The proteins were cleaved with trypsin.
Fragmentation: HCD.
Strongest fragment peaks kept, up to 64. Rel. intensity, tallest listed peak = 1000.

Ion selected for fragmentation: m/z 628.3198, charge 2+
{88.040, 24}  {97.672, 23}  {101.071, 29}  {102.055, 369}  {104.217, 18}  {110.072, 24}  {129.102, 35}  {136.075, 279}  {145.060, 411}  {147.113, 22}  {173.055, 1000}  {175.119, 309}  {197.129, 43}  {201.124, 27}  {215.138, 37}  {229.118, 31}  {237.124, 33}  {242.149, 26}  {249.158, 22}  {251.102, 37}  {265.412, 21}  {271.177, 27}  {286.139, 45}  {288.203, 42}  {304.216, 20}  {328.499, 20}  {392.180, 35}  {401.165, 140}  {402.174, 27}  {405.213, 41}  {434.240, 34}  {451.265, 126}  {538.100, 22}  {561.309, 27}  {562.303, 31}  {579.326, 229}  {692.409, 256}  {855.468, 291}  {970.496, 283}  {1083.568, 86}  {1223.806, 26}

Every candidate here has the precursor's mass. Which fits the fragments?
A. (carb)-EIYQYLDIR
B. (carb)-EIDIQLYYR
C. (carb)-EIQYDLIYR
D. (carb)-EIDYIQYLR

D: (carb)-EIDYIQYLR.

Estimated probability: 99%
Matched peaks:
mz,ion
88.040,D immonium
101.071,Q immonium
102.055,E immonium
136.075,Y immonium
145.060,a1+
173.055,b1+
175.119,y1+
201.124,ID-CO internal
229.118,ID internal
242.149,IQ internal
271.177,y2-NH3+
286.139,b2+
288.203,y2+
392.180,IDY internal
401.165,b3+
405.213,YIQ internal
434.240,y3-NH3+
451.265,y3+
561.309,y4-H2O+
562.303,y4-NH3+
579.326,y4+
692.409,y5+
855.468,y6+
970.496,y7+
1083.568,y8+